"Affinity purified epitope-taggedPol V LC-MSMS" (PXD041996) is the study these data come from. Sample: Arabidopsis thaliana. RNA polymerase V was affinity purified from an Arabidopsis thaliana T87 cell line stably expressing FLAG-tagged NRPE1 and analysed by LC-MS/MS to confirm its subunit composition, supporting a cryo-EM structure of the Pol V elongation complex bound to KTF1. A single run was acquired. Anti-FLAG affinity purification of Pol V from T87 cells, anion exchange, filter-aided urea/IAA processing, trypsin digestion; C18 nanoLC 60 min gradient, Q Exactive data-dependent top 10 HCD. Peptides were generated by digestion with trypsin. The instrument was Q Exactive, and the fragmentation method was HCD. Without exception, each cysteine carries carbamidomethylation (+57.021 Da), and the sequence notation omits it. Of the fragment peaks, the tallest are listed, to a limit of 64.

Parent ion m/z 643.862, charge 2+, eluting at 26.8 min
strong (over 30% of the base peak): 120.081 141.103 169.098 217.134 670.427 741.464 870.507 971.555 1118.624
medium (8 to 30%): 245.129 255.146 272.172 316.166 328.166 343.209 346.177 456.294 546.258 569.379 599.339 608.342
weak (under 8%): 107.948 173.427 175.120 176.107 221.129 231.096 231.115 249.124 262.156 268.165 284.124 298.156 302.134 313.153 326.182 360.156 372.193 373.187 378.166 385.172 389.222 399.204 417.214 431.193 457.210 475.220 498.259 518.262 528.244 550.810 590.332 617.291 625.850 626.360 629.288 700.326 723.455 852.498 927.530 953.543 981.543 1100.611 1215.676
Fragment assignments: 120.081 = immonium F | 141.103 = a2 | 169.098 = b2 | 175.120 = y1 | 217.134 = internal PF-28 | 221.129 = internal FT-28 | 231.096 = internal TE | 231.115 = internal FT-18 | 245.129 = internal PF | 249.124 = internal FT | 255.146 = y2-17 | 272.172 = y2 | 284.124 = internal TEA-18 | 298.156 = b3-18 | 302.134 = internal TEA | 316.166 = b3 | 326.182 = y3-17 | 328.166 = internal PFT-18 | 343.209 = y3 | 346.177 = internal PFT | 360.156 = internal FTE-18 | 378.166 = internal FTE | 389.222 = a4 | 399.204 = b4-18 | 417.214 = b4 | 456.294 = y4 | 475.220 = internal PFTE | 518.262 = a5 | 528.244 = b5-18 | 546.258 = b5 | 550.810 = y10-18^2 | 569.379 = y5 | 599.339 = y11-18^2 | 608.342 = y11^2 | 617.291 = b6 | 670.427 = y6 | 700.326 = b7-18 | 723.455 = y7-18 | 741.464 = y7 | 852.498 = y8-18 | 870.507 = y8 | 953.543 = y9-18 | 971.555 = y9 | 1100.611 = y10-18 | 1118.624 = y10 | 1215.676 = y11
Matches:
1) APFTEATLIAPR [99%]
Modifications: none
Molecular formula: C59H95N15O17
Calculated mass: 1285.7030 Da
Share of listed intensity explained: 94%
Bonds covered: 11 of 11
Neutral mass: 1285.709 Da